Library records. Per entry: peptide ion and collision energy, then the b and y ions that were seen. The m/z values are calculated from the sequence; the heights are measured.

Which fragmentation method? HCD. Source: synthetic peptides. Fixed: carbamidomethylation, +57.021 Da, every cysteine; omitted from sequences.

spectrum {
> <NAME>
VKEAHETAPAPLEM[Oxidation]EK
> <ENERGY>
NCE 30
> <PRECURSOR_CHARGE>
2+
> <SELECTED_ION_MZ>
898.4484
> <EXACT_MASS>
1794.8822
#Peak m/z  Relative intensity  Annotation
866.437  100.0  b8
930.460  29.0  y8
762.370  16.1  y6
694.352  14.5  b6
1034.526  14.5  b10
565.309  11.3  b5
795.400  9.7  b7
1001.497  9.7  y9
1102.545  9.7  y10
1231.588  9.7  y11
784.867  6.5  y14++
825.396  6.5  b15++
1373.706  6.5  b13
423.191  4.8  y3
552.233  4.8  y4
684.827  4.8  y12++
1244.663  3.2  b12
228.171  1.6  b2
720.345  1.6  y13++
1368.646  1.6  y12
}

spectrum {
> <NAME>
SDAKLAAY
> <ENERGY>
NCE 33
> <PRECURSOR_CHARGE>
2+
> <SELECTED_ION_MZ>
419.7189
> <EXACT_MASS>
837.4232
#Peak m/z  Relative intensity  Annotation
182.081  100.0  y1
203.066  28.0  b2
586.320  24.0  b6
253.118  19.0  y2
515.282  13.0  b5
636.372  13.0  y6
657.357  11.0  b7
274.103  7.0  b3
565.334  7.0  y5
402.198  6.0  b4
751.398  3.0  y7
437.239  2.0  y4
324.155  1.0  y3
}

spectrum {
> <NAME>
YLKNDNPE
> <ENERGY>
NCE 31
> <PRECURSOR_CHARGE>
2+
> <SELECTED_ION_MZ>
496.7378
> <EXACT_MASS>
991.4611
#Peak m/z  Relative intensity  Annotation
245.113  100.0  y2
748.362  22.0  b6
716.321  20.0  y6
634.320  15.0  b5
277.155  6.0  b2
829.405  5.0  y7
519.293  4.0  b4
148.060  2.0  y1
}

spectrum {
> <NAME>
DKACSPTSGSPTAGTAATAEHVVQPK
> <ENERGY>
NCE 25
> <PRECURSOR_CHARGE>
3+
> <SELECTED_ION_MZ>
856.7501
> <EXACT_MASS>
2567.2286
#Peak m/z  Relative intensity  Annotation
1004.011  100.0  y21++
1163.061  97.7  y24++
244.166  76.5  y2
1047.527  45.9  y22++
1099.013  37.6  b23++
562.229  36.5  b5
1008.547  35.3  y9
1079.584  35.3  y10
475.197  30.6  b4
907.500  30.6  y8
789.418  29.4  y16++
836.462  29.4  y7
1127.542  27.1  y23++
372.224  23.5  y3
991.415  23.5  b10
1049.479  22.4  b22++
707.420  21.2  y6
861.444  21.2  y18++
1150.621  17.7  y11
471.293  16.5  y4
709.814  16.5  b15++
244.129  15.3  b2
354.214  15.3  y6++
780.852  15.3  b17++
831.375  15.3  b18++
315.166  14.1  b3
540.296  14.1  y10++
745.333  14.1  b16++
1308.691  14.1  y13
504.777  12.9  y9++
575.814  12.9  y11++
570.361  11.8  y5
654.849  11.8  y13++
659.282  11.8  b6
626.338  10.6  y12++
690.367  10.6  y14++
999.945  10.6  b21++
904.961  9.4  y19++
760.329  8.2  b7
847.361  8.2  b8
832.934  7.1  y17++
1260.552  7.1  b13
454.253  5.9  y8++
955.484  5.9  y20++
418.735  4.7  y7++
595.261  4.7  b12++
866.894  4.7  b19++
904.383  4.7  b9
931.415  4.7  b20++
1189.515  4.7  b12
1251.669  4.7  y12
1317.574  4.7  b14
630.780  3.5  b13++
1379.728  3.5  y14
1418.622  3.5  b15
1489.659  3.5  b16
1560.696  3.5  b17
1577.828  3.5  y16
147.113  2.4  y1
496.211  2.4  b10++
}

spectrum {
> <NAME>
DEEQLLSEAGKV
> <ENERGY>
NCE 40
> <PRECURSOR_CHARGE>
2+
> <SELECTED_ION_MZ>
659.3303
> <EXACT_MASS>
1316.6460
#Peak m/z  Relative intensity  Annotation
245.077  100.0  b2
590.314  42.0  y6
374.240  37.0  y4
246.181  34.0  y2
303.203  34.0  y3
374.119  32.0  b3
703.398  23.0  y7
502.178  14.0  b4
503.282  13.0  y5
816.483  11.0  y8
615.262  8.0  b5
118.086  4.0  y1
944.541  2.0  y9
}

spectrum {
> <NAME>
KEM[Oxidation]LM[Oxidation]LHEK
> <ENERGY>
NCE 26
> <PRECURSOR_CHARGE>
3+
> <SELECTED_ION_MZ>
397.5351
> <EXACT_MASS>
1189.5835
#Peak m/z  Relative intensity  Annotation
413.214  100.0  y3
526.298  100.0  y4
518.264  81.4  b4
147.113  72.1  y1
276.155  58.2  y2
258.145  53.5  b2
522.746  46.5  b8++
405.180  39.5  b3
531.752  37.2  y8++
673.334  25.6  y5
207.111  23.3  y3++
786.418  20.9  y6
467.230  16.3  y7++
665.300  11.6  b5
337.171  9.3  y5++
393.713  9.3  y6++
458.225  9.3  b7++
263.653  7.0  y4++
203.094  4.7  b3++
}

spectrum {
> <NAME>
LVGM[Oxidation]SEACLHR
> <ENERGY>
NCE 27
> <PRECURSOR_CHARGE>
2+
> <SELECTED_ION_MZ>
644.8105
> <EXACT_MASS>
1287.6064
#Peak m/z  Relative intensity  Annotation
538.734  100.0  y9++
1076.461  58.0  y9
872.404  43.0  y7
588.268  34.0  y10++
213.160  27.0  b2
656.330  27.0  y5
175.119  23.0  y1
785.372  19.0  y6
312.178  18.0  y2
270.181  17.0  b3
585.293  14.0  y4
425.262  10.0  y3
510.223  10.0  y8++
417.217  9.0  b4
436.706  5.0  y7++
1019.440  5.0  y8
1114.502  3.0  b10
1175.530  2.0  y10
}

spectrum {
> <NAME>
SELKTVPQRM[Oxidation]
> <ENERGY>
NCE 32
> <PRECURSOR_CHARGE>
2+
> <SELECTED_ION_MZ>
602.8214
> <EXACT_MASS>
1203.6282
#Peak m/z  Relative intensity  Annotation
747.382  100.0  y6
547.266  97.0  y4
217.082  71.0  b2
646.334  40.0  y5
875.477  31.0  y7
438.242  21.0  y7++
330.166  19.0  b3
494.784  17.0  y8++
559.309  16.0  b5
658.377  13.0  b6
458.261  12.0  b4
988.561  6.0  y8
}

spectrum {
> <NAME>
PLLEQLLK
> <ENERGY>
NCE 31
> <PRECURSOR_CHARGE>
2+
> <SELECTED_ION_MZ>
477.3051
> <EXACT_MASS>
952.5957
#Peak m/z  Relative intensity  Annotation
211.144  100.0  b2
743.466  65.1  y6
147.113  60.4  y1
260.197  32.6  y2
630.382  23.3  y5
581.329  18.6  b5
856.550  18.6  y7
373.281  16.3  y3
501.340  16.3  y4
324.228  14.0  b3
694.413  11.6  b6
453.271  9.3  b4
}

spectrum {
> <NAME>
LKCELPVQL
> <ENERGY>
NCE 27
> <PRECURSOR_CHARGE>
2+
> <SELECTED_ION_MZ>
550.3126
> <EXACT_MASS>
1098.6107
#Peak m/z  Relative intensity  Annotation
840.465  100.0  b7
644.344  68.0  b5
456.282  62.0  y4
371.202  54.0  b6++
260.160  46.0  y2
484.765  42.0  b8++
968.523  25.0  b8
531.260  23.0  b4
420.736  20.0  b7++
132.102  17.0  y1
741.396  10.0  b6
242.186  8.0  b2
569.366  7.0  y5
359.229  4.0  y3
402.217  4.0  b3
858.439  4.0  y7
986.534  4.0  y8
322.675  1.0  b5++
}

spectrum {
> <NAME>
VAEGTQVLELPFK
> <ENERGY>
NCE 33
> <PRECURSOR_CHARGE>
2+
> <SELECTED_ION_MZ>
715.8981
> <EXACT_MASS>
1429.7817
#Peak m/z  Relative intensity  Annotation
391.234  100.0  y3
171.113  59.0  b2
746.445  57.0  y6
504.318  42.0  y4
845.513  39.0  y7
1131.641  35.0  y10
633.361  25.0  y5
1260.683  25.0  y11
973.572  21.0  y8
294.181  14.0  y2
147.113  13.0  y1
1074.619  11.0  y9
300.155  10.0  b3
586.283  10.0  b6
685.352  8.0  b7
1331.721  8.0  y12
458.225  4.0  b5
357.177  3.0  b4
927.478  3.0  b9
666.364  2.0  y12++
537.813  1.0  y9++
798.436  1.0  b8
}

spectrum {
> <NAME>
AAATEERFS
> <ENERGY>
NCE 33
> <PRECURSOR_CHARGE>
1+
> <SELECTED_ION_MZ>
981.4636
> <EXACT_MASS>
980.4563
#Peak m/z  Relative intensity  Annotation
729.353  100.0  b7
538.262  99.0  y4
409.219  66.0  y3
876.421  28.0  b8
315.166  21.0  b4
444.209  18.0  b5
214.119  17.0  b3
143.081  16.0  b2
573.251  14.0  b6
253.118  11.0  y2
667.305  9.0  y5
839.389  7.0  y7
910.427  4.0  y8
}

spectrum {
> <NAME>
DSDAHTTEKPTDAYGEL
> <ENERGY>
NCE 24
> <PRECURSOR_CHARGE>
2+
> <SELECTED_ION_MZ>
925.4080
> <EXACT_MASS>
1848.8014
#Peak m/z  Relative intensity  Annotation
859.861  100.0  b16++
766.829  46.1  b14++
865.394  23.1  y8
526.189  15.4  b5
627.237  15.4  b6
731.346  15.4  y13++
795.339  15.4  b15++
857.327  15.4  b8
985.422  15.4  b9
481.229  7.7  y4
685.297  7.7  b13++
867.894  7.7  y16++
1324.627  7.7  y12
}